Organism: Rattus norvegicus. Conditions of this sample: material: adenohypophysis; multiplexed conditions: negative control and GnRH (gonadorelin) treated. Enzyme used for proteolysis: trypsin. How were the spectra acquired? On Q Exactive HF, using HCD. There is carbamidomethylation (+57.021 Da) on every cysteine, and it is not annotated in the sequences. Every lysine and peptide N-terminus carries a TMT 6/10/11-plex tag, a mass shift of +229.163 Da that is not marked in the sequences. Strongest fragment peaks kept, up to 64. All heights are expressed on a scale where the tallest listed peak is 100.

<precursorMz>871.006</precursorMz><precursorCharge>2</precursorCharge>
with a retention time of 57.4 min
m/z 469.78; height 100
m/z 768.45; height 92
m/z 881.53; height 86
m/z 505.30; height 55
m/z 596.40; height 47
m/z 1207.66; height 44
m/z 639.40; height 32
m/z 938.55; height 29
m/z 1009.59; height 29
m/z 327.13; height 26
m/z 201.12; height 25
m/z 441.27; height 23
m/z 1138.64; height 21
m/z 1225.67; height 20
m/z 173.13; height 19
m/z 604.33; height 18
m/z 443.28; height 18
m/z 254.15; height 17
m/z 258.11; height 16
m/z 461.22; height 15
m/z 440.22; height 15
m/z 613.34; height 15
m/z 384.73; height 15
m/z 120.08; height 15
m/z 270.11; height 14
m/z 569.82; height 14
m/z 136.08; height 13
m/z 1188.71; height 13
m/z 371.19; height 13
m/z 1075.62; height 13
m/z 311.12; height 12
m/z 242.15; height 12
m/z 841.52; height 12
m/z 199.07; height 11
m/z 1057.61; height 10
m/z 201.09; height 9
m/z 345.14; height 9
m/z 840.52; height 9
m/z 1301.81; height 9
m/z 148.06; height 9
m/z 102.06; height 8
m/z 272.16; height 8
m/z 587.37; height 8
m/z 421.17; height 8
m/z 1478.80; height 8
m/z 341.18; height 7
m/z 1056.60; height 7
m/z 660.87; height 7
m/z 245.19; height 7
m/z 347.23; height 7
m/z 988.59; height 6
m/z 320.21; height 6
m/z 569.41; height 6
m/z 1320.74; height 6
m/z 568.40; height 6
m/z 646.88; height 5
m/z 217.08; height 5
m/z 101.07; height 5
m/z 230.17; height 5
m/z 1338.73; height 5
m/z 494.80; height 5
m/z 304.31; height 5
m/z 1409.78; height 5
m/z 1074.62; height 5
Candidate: VNPVEIGAESLASLL
Match confidence: secure, 99%
Monoisotopic mass: 1739.9872 Da
Explained intensity: 44%
Bond coverage: 10 of 14
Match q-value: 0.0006
Specificity: one end was not made by the enzyme
Fragment matches: 768.45 -> b5, 881.53 -> b6, 1207.66 -> b10-18, 639.40 -> b4, 938.55 -> b7, 1009.59 -> b8, 1138.64 -> b9, 1225.67 -> b10, 443.28 -> b2, 254.15 -> internal-SLA-18, 258.11 -> internal-GAE, 440.22 -> internal-NPVE, 371.19 -> internal-EIGA, 242.15 -> internal-IGA, 345.14 -> internal-GAES, 102.06 -> immonium E, 272.16 -> internal-SLA, 1478.80 -> b13-18, 245.19 -> y2, 1320.74 -> b11-18, 230.17 -> whole tag, 1409.78 -> b12